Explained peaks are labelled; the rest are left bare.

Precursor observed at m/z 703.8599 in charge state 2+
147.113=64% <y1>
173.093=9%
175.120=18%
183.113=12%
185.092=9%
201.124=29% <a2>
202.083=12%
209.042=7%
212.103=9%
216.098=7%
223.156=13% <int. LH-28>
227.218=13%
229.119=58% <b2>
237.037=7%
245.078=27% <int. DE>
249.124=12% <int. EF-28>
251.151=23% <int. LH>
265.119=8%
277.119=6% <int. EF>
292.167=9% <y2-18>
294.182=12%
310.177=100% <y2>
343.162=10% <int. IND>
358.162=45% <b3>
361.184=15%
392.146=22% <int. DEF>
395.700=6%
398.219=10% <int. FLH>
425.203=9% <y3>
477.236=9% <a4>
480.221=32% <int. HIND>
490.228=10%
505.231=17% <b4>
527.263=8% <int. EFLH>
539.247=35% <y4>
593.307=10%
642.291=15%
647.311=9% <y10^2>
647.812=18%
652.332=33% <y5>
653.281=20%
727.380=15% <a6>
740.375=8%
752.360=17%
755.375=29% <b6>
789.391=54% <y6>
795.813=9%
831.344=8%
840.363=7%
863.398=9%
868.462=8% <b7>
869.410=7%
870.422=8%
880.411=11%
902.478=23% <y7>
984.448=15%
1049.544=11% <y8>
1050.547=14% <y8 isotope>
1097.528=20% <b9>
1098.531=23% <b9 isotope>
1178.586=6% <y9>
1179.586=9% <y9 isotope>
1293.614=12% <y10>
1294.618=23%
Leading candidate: IDEFLHINDYK (prob. 0.90)
Matched intensity: 70%
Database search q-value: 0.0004
Observed mass: 1405.705 Da
Termini: one end was not made by the enzyme
Order not shown by the fragments: none

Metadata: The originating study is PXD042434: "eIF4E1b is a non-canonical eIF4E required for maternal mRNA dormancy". Sampled organism(s): Danio rerio. Proteins were subjected to digestion with trypsin. The spectra were recorded with HCD fragmentation.